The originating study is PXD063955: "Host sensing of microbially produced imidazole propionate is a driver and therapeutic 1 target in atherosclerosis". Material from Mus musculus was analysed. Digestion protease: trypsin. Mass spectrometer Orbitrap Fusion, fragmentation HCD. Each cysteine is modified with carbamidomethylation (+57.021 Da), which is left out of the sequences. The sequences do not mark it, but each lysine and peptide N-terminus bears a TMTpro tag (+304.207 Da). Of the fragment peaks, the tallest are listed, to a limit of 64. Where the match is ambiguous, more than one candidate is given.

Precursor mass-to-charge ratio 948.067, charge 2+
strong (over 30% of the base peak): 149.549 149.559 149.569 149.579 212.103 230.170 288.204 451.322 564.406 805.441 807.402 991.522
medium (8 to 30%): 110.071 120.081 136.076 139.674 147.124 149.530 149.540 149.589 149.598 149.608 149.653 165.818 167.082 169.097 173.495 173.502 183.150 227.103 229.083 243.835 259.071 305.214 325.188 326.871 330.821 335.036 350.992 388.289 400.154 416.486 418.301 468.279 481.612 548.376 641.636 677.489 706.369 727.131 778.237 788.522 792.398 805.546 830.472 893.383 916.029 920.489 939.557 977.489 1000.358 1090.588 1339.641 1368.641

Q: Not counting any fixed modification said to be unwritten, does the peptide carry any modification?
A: No, none to report.

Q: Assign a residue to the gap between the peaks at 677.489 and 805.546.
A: The gap is 128.057, which matches glutamine (Q), residue mass 128.059.

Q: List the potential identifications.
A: LDCNLAVQLLK
Confidence: 0.99
Also possible: -

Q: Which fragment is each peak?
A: 305.214: intact tag | 418.301: b1 | 451.322: y1 | 564.406: y2 | 677.489: y3 | 788.522: y4-NH3 | 805.546: y4 | 807.402: b4 | 920.489: b5 | 939.557: parent-NH3 2+ | 991.522: b6 | 1090.588: b7

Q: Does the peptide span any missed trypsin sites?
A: No.